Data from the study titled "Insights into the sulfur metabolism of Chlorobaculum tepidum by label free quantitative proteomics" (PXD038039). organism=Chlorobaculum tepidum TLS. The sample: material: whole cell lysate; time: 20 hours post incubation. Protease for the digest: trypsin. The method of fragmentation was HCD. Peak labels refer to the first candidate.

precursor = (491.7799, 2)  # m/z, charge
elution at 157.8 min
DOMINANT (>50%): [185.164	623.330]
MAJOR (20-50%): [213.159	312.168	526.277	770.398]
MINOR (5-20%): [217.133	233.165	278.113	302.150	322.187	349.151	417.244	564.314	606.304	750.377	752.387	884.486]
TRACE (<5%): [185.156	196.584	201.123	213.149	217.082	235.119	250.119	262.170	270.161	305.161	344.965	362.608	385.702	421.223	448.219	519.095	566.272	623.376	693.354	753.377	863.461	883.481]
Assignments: 185.16 [a2] | 213.16 [b2] | 302.15 [int FPG] | 305.16 [y2-NH3] | 312.17 [y5^2] | 322.19 [y2] | 385.70 [y6^2] | 526.28 [y4] | 606.30 [y5-NH3] | 623.33 [y5] | 753.38 [y6-NH3] | 770.40 [y6] | 883.48 [y7]
Matches:
- VLFPGFFR (99%)
Molecular formula: C51H71N11O9 | Precursor error: +1.7 ppm | Intensity explained: 74% | Cleavages seen: 5 of 7 | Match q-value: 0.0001 | Protein match: DNA topoisomerase 1 (topA, Q8KGB3) | Position in protein: 421-428 | Order taken from the database: G5-F6, F7-R8